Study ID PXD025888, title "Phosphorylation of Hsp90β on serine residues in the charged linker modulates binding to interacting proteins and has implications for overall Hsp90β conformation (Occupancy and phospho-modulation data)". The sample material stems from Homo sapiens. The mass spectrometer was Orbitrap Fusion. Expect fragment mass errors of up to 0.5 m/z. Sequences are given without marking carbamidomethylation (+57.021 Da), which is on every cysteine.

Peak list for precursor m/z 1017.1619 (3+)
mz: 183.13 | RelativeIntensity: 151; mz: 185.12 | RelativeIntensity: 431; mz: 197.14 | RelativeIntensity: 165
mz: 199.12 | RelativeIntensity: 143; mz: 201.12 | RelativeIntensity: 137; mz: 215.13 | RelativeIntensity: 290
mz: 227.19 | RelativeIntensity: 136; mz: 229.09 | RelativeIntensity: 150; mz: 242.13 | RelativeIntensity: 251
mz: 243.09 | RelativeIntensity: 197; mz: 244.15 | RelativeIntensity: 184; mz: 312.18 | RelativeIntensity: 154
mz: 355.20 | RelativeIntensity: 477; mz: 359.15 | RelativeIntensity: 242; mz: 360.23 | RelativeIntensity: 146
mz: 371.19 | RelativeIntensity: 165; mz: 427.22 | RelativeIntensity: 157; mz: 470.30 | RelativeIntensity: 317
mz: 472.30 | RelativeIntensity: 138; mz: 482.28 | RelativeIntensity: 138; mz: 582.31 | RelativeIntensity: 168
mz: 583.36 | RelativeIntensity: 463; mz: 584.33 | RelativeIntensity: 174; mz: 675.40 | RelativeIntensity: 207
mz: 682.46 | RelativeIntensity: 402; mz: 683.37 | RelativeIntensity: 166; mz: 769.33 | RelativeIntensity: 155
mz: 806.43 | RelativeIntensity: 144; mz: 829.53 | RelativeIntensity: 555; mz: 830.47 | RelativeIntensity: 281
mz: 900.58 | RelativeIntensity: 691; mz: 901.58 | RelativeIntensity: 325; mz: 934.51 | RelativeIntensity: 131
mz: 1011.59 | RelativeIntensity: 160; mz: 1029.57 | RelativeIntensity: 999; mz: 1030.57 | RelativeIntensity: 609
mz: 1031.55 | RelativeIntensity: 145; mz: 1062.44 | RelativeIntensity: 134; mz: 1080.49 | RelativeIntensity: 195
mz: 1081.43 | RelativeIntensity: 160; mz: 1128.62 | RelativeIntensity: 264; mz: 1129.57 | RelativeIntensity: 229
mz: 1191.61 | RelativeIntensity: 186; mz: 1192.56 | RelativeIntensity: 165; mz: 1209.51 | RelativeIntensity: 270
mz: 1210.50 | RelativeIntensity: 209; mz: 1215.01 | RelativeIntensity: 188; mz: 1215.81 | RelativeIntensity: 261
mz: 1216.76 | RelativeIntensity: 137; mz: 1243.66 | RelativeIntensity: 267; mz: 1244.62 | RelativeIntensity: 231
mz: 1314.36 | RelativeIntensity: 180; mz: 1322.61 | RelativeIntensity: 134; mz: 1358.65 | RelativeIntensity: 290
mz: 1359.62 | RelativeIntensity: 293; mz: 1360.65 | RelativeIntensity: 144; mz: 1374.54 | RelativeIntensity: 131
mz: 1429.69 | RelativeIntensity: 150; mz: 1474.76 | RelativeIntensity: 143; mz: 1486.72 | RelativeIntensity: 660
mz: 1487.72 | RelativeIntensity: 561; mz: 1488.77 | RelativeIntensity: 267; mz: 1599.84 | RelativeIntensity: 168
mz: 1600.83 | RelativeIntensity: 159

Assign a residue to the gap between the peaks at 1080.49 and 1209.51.
It works out to 129.02, which fits glutamate (E) (residue mass 129.04).

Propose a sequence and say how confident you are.
EISFDTMQQELQIGADDVEAFVIDAVR[Label:13C(6)15N(4)]
Probability: 99%

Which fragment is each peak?
y1 at 185.12; y3 at 355.20; y4 at 470.30; y5 at 583.36; y6 at 682.46; y7 at 829.53; y8 at 900.58; y9 at 1029.57; y10 at 1128.62; y11 at 1243.66; y12 at 1358.65; y13 at 1429.69; y14 at 1486.72; y15 at 1599.84; b9 at 1080.49; b10 at 1209.51; b11 at 1322.61; b3-H2O at 312.18; b6-H2O at 675.40; b7-H2O at 806.43; b9-H2O at 1062.44; a2 at 215.13; y5 isotope at 584.33; y6 isotope at 683.37; y7 isotope at 830.47; y8 isotope at 901.58; y9 isotope at 1030.57; b9 isotope at 1081.43; y10 isotope at 1129.57; b10 isotope at 1210.50; y11 isotope at 1244.62; y12 isotope at 1359.62; y14 isotope at 1487.72; y15 isotope at 1600.83

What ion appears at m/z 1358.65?
The annotation at m/z 1358.65 is y12, which stands for the last 12 residues (DDVEAFVIDAVR), charge 1+.

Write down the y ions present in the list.
y1, y3, y4, y5, y6, y7, y8, y9, y10, y11, y12, y13, y14 and y15.

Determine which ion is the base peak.
mz=1029.57; ion=y9; description=the last 9 residues (EAFVIDAVR), charge 1+